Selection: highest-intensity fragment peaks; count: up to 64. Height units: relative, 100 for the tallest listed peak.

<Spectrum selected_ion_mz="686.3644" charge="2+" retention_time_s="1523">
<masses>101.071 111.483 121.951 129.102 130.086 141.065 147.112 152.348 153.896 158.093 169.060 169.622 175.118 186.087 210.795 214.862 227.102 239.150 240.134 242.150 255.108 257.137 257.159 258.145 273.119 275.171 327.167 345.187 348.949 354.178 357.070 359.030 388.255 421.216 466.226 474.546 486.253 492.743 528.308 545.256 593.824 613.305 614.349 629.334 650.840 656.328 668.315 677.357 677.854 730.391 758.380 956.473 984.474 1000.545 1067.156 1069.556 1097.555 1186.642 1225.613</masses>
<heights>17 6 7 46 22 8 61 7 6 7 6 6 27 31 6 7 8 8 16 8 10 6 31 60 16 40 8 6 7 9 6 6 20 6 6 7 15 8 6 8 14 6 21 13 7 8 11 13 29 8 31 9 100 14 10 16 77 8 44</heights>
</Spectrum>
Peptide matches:
1) ANSVTREPEIQK (99%)
Matched intensity: 78%
Bonds covered: 9 of 11
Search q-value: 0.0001
Precursor neutral mass: 1370.714 Da
Ion assignments: 147.112 = y1 +K, 275.171 = y2 +Q, 388.255 = y3 +I, 614.349 = y5 +PE, 1000.545 = y8 +TRE, 1186.642 = y10 +SV, 593.824 = y10++, 650.840 = y11++ +N, 186.087 = b2 +AN, 273.119 = b3 +S, 629.334 = b6 +VTR, 758.380 = b7 +E, 984.474 = b9 +PE, 492.743 = b9++, 1097.555 = b10 +I, 1225.613 = b11 +Q, 613.305 = b11++, 129.102 = y1-H2O, 130.086 = y1-NH3, 257.159 = y2-H2O, 258.145 = y2-NH3, 169.060 = b2-NH3, 255.108 = b3-H2O, 354.178 = b4-H2O, 158.093 = a2, 956.473 = a9, 1069.556 = a10, 677.357 = prec-H2O++, 677.854 = prec-NH3++, 227.102 = internal-EP, 242.150 = internal-IQ, 101.071 = imm. Q

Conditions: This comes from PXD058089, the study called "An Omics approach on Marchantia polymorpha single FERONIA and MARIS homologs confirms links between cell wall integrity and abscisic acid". Species of origin: Marchantia polymorpha. Experimental condition: run type: fraction series; material: thallus with rhizoids; pooled conditions: Tak-1, Tak-2, Mpfer-1, Mpmri-1; extract: strong cation exchange fractionation; fraction: SCX fraction 7. The digest was prepared with trypsin. The instrument in this experiment was Q Exactive Plus; ions were fragmented by HCD.